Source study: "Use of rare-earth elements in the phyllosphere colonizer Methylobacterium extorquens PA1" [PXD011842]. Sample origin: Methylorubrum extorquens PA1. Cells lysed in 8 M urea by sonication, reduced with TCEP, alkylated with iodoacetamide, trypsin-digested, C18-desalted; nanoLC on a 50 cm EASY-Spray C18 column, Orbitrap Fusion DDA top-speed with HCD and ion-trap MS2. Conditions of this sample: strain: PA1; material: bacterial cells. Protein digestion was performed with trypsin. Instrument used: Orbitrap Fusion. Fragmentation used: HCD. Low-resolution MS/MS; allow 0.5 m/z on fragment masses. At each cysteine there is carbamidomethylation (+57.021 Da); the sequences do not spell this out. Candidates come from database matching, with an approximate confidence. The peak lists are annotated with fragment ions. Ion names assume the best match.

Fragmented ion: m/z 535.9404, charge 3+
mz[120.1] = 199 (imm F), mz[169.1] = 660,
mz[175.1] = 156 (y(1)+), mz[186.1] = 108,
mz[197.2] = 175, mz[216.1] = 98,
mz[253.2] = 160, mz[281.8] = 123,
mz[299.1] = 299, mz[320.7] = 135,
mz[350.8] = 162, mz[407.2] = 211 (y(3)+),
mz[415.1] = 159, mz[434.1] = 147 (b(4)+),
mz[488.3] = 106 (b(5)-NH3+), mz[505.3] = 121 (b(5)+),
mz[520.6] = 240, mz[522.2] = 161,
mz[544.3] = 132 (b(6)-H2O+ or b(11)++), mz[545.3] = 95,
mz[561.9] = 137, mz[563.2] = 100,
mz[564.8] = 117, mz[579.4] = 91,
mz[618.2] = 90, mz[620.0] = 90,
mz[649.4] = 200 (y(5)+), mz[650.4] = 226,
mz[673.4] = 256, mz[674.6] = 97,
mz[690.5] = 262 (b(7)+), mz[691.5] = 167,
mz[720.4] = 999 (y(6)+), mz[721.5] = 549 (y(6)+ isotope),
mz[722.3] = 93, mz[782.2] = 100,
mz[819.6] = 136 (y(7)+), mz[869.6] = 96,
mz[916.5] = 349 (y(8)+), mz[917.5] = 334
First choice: FATNAGQPVAELMTR
Estimated probability: 99%
Calculated mass: 1604.7981 Da; Mass error: +0.8 ppm; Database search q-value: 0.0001; Organism: Methylorubrum extorquens; Precursor neutral mass: 1604.799 Da; Order not fixed by the main ion series: F1-N4, G6-Q7, E11-L12, M13-T14